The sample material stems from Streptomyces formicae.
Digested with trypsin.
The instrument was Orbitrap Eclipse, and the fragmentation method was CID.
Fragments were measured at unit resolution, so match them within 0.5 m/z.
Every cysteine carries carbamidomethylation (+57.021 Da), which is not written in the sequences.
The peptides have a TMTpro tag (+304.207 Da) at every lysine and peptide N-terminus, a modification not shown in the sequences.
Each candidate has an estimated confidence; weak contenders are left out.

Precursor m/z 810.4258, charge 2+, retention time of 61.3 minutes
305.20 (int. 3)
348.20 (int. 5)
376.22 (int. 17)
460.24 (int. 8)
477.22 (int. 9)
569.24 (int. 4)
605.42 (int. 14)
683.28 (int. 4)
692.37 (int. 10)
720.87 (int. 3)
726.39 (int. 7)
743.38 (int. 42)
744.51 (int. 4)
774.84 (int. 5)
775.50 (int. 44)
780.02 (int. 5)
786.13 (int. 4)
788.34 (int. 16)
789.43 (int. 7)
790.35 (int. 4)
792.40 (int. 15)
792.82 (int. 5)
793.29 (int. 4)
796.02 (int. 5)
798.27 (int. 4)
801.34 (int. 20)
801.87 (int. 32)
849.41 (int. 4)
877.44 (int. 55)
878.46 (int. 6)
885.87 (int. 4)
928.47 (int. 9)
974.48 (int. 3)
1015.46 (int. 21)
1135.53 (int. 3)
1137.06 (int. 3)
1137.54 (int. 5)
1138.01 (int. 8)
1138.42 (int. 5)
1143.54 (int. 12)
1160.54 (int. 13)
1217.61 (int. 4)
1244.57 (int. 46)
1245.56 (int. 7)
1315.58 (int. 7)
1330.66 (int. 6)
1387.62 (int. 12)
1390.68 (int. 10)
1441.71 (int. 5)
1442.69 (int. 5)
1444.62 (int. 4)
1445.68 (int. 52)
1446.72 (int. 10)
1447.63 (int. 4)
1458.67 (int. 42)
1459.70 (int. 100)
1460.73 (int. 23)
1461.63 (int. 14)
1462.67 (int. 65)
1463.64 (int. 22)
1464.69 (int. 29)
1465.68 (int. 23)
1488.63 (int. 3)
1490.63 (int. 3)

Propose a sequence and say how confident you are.
ATQSNAPWGLDR (prob. 0.99)

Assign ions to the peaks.
ion	m/z
y4	460.24
y6	743.38
y8	928.47
y9	1015.46
y10	1143.54
y11	1244.57
b1	376.22
b2	477.22
b3	605.42
b4	692.37
b6	877.44
b7	974.48
b8	1160.54
b9	1217.61
b10	1330.66
b11	1445.68
y6-NH3	726.39
b5-H2O	788.34
a1	348.20
a6	849.41
p-H2O^2+	801.87
y6 M+1	744.51
b6 M+1	878.46
y11 M+1	1245.56
b11 M+1	1446.72